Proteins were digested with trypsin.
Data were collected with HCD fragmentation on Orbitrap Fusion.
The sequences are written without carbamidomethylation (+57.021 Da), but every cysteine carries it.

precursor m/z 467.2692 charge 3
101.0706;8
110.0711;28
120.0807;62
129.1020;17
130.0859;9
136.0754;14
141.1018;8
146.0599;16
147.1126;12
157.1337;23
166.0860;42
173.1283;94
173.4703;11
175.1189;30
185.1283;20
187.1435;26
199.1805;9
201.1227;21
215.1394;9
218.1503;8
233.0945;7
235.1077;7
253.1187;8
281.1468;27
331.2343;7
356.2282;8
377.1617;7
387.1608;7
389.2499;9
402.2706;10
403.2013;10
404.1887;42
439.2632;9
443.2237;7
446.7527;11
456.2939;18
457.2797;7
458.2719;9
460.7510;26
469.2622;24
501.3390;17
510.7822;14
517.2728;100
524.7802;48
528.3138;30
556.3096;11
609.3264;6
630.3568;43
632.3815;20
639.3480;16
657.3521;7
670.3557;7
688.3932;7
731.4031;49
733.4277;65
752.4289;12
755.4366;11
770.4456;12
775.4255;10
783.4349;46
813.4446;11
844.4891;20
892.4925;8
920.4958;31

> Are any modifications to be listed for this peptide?
Yes, report a diglycine remnant of ubiquitin on K4.

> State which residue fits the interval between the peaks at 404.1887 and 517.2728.
It works out to 113.0841, which fits leucine or isoleucine (L/I) (residue mass 113.0841).

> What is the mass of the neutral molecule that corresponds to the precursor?
Using (m/z − 1.00728) × 3, the mass is 1398.786 Da.

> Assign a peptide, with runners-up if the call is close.
LAEK[GG]LTILNDR
Probability: 99%

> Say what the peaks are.
| m/z | ion |
|---|---|
| 175.12 | y1+ |
| 404.19 | y3+ |
| 517.27 | y4+ |
| 630.36 | y5+ |
| 731.40 | y6+ |
| 844.49 | y7+ |
| 185.13 | b2+ |
| 556.31 | b4+ |
| 770.45 | b6+ |
| 387.16 | y3-NH3+ |
| 752.43 | b6-H2O+ |
| 157.13 | a2+ |
| 528.31 | a4+ |
| 439.26 | int K[GG]LT-H2O |
| 443.22 | int AEK[GG] |
| 457.28 | int K[GG]LT |

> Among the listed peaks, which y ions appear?
y1, y3, y4, y5, y6 and y7.

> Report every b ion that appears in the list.
b2, b4 and b6.

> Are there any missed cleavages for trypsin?
Missed sites: 0.